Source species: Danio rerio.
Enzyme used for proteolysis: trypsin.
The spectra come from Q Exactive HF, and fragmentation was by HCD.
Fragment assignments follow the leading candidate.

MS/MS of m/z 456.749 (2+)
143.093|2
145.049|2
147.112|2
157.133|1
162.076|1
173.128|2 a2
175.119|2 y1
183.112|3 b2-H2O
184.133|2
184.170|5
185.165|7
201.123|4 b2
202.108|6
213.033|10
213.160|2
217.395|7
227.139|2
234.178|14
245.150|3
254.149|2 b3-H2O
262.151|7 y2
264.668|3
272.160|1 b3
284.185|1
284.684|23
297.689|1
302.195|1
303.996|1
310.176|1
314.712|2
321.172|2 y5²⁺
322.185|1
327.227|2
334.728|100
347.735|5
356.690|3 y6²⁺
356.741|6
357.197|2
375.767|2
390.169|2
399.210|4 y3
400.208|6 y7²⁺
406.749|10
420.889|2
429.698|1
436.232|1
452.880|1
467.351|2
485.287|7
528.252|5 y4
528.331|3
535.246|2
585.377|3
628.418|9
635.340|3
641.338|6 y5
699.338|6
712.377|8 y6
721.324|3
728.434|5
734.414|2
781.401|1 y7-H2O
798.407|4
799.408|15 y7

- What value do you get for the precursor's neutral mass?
  911.483 Da, the result of (m/z minus 1.00728) times 2.

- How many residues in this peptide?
  It contains 8 residues.

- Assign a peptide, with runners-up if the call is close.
  ISALEHSR
Confidence: confident